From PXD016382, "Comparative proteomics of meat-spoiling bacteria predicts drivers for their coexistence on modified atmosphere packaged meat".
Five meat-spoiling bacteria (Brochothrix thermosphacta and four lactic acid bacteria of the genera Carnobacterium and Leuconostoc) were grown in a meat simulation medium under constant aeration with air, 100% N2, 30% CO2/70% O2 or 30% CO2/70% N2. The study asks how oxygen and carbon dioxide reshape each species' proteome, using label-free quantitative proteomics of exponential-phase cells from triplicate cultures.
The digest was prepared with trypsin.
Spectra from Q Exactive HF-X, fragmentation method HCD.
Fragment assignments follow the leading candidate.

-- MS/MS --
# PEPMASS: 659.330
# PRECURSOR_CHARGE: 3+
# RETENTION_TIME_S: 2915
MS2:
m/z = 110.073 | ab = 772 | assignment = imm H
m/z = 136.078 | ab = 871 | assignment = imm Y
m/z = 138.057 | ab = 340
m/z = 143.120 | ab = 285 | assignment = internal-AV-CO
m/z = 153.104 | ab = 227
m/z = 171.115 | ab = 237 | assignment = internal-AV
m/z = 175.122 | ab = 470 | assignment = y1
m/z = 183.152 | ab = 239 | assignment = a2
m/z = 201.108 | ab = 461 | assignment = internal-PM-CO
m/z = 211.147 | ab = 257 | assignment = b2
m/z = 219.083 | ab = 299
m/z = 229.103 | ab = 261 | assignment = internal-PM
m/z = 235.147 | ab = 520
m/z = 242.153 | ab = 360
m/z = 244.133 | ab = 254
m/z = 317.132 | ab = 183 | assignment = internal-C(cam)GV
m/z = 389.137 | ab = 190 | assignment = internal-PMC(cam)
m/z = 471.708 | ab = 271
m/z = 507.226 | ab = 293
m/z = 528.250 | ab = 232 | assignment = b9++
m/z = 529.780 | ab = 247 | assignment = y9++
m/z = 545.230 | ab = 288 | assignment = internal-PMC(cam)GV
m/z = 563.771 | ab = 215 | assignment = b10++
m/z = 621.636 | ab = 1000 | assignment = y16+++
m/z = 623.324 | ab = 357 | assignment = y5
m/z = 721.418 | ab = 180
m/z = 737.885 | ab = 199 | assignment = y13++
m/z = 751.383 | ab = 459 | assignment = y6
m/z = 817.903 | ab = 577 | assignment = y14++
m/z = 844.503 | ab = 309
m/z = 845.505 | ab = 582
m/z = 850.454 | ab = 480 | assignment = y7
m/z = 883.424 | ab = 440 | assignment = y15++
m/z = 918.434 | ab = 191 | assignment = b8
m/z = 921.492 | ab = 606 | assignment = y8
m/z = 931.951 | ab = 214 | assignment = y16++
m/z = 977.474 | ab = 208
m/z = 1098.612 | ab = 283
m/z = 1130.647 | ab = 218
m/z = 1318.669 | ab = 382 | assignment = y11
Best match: IPMC(cam)GVPYHAVQGYIDR
Reliability: very strong, 99%
Mods: carbamidomethylation on C4; Molecular formula: C88H134N24O24S2; Monoisotopic mass: 1974.9444 Da; Intensity explained: 70%; Bonds covered: 11 of 16; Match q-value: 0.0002; Protein: DNA mismatch repair protein MutS (mutS, A0A1D2LYB1); Protein's organism: Brochothrix thermosphacta; Residues whose order the peaks leave open: G5-V6, P7-Y8, G13-D16